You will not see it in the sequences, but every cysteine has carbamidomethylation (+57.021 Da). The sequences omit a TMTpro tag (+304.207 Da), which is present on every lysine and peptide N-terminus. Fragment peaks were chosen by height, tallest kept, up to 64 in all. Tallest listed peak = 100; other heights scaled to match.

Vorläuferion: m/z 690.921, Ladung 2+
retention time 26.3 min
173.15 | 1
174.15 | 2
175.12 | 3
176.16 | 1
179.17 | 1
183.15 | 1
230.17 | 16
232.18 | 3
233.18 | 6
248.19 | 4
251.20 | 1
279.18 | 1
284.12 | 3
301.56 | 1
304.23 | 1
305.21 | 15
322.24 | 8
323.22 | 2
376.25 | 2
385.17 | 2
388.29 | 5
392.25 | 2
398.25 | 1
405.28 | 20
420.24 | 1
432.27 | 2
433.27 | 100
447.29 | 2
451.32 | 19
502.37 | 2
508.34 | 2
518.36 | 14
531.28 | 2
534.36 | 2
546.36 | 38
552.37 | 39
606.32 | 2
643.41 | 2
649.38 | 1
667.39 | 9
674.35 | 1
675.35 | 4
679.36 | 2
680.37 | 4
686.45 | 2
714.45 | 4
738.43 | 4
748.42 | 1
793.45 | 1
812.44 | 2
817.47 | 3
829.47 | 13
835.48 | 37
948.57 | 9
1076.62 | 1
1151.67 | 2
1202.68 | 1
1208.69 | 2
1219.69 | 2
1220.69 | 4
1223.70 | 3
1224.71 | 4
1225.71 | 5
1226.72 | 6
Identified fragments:
y1 +K: 451.32
y2 +T: 552.37
y3 +D: 667.39
y4 +A: 738.43
y5 +P: 835.48
y6 +L: 948.57
b1 +Q: 433.27
b2 +L: 546.36
b3 +P: 643.41
b4 +A: 714.45
b5 +D: 829.47
y2-H2O: 534.36
y3-H2O: 649.38
y5-H2O: 817.47
b5-NH3: 812.44
a1: 405.28
a2: 518.36
a4: 686.45
int PAD: 284.12
int PADT: 385.17
cleaved tag: 305.21
Call: QLPADTK (almost certain, 99%)
Observed mass: 1379.827 Da
Order not shown by the fragments: none

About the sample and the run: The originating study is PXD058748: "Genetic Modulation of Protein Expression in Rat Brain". Sample origin: Rattus norvegicus. Experimental condition: material: whole brain. Proteins were subjected to digestion with trypsin. Spectra were recorded on Orbitrap Fusion using HCD fragmentation.